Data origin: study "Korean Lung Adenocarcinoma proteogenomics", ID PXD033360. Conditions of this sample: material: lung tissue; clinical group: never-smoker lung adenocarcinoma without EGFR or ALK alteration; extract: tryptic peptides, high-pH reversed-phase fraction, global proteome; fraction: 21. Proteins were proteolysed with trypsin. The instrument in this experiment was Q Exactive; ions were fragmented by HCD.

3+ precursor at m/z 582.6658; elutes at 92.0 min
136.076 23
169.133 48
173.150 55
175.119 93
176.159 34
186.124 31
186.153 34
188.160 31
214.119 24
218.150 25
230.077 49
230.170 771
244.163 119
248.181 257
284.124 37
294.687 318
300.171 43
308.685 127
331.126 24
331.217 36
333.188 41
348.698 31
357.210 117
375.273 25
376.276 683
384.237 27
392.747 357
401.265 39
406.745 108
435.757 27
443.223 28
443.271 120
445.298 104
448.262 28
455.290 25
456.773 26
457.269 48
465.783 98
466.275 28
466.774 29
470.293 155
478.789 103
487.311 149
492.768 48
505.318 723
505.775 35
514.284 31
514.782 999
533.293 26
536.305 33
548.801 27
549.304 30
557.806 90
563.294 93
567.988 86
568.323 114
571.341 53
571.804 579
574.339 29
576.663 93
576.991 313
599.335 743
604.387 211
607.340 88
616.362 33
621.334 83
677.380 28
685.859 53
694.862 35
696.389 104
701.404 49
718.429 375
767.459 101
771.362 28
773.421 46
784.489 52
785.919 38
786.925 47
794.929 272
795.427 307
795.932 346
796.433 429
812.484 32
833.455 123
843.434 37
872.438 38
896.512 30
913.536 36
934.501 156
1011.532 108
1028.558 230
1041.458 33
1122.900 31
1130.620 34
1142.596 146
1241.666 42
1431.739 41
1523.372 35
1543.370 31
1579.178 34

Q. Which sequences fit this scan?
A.
* [TMT6plex]-TREPVTDNVEK[TMT6plex] 99%

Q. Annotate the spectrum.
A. 186.124 = internal-NV-CO; 214.119 = internal-NV; 230.077 = internal-DN; 230.170 = intact tag; 244.163 = b2 2+; 300.171 = b3-NH3 2+; 308.685 = b3 2+; 331.126 = internal-TDN; 331.217 = b1; 348.698 = b4-NH3 2+; 357.210 = b4 2+; 376.276 = y1; 406.745 = b5 2+; 448.262 = b6-H2O 2+; 457.269 = b6 2+; 470.293 = b2-NH3; 487.311 = y2-H2O; 505.318 = y2; 505.775 = b7-H2O 2+; 514.782 = b7 2+; 563.294 = b8-NH3 2+; 571.804 = b8 2+; 576.663 = p-H2O 3+; 576.991 = p-NH3 3+; 599.335 = b3-NH3; 604.387 = y3; 616.362 = b3; 621.334 = b9 2+; 685.859 = b10 2+; 696.389 = b4-NH3; 701.404 = y4-NH3; 718.429 = y4; 784.489 = a5; 812.484 = b5; 833.455 = y5; 896.512 = b6-NH3; 913.536 = b6; 934.501 = y6; 1011.532 = b7-NH3; 1028.558 = b7; 1130.620 = y8; 1142.596 = b8; 1241.666 = b9

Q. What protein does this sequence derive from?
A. ATPase MORC2 (MORC2, Q9Y6X9), residues 154 to 164.

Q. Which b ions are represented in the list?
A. b1, b2, b3, b4, b5, b6, b7, b8, b9 and b10.

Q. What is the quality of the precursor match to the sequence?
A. We calculate m/z 582.6648, so the error is +1.8 ppm.